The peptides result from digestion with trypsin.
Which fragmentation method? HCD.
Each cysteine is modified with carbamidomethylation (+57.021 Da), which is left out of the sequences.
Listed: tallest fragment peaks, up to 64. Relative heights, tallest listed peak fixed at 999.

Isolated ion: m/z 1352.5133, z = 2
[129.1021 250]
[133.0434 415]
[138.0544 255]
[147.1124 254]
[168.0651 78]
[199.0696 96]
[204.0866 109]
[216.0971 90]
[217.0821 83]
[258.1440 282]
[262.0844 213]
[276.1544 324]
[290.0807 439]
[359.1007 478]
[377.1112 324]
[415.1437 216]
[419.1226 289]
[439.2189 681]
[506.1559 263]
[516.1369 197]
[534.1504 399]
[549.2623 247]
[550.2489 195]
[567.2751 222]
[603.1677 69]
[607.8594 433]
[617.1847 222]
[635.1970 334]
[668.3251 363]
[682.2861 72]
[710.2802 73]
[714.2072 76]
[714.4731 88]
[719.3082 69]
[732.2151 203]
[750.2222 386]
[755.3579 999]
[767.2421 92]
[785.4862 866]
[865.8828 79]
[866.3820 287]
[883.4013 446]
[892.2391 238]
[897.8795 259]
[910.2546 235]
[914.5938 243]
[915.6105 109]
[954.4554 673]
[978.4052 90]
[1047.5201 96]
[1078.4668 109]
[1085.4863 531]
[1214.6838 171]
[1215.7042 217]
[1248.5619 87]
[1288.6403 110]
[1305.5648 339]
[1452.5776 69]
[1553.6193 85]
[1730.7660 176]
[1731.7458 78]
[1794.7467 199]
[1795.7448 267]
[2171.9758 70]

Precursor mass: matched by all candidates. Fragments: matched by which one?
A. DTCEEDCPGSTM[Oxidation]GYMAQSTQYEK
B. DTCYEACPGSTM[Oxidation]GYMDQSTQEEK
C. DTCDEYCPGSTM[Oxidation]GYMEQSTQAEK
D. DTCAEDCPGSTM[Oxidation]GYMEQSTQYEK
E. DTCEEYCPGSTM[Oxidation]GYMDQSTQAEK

A: DTCEEDCPGSTM[Oxidation]GYMAQSTQYEK.

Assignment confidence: almost certain
Interpreted peaks: 755.3579 = y6, 439.2189 = y3, 954.4554 = y8, 1085.4863 = y9, 359.1007 = b3-H2O, 883.4013 = y7, 290.0807 = CE internal, 133.0434 = imm(C(cam)), 534.1504 = CEED internal, 750.2222 = b6, 668.3251 = y5, 1305.5648 = y11, 635.1970 = b5, 276.1544 = y2, 377.1112 = b3, 419.1226 = CEE internal, 866.3820 = y7-NH3, 258.1440 = y2-H2O, 1795.7448 = y16 13C, 506.1559 = b4, 897.8795 = y16^2+, 147.1124 = y1, 129.1021 = y1-H2O, 549.2623 = y4-H2O, 892.2391 = b7-H2O, 910.2546 = b7, 567.2751 = y4, 617.1847 = b5-H2O, 262.0844 = TC internal, 732.2151 = b6-H2O, 1794.7467 = y16, 550.2489 = y4-NH3, 1730.7660 = y16-CH4SO, 199.0696 = b2-H2O, 216.0971 = QS internal, 1248.5619 = y10, 217.0821 = b2, 865.8828 = y16-CH4SO^2+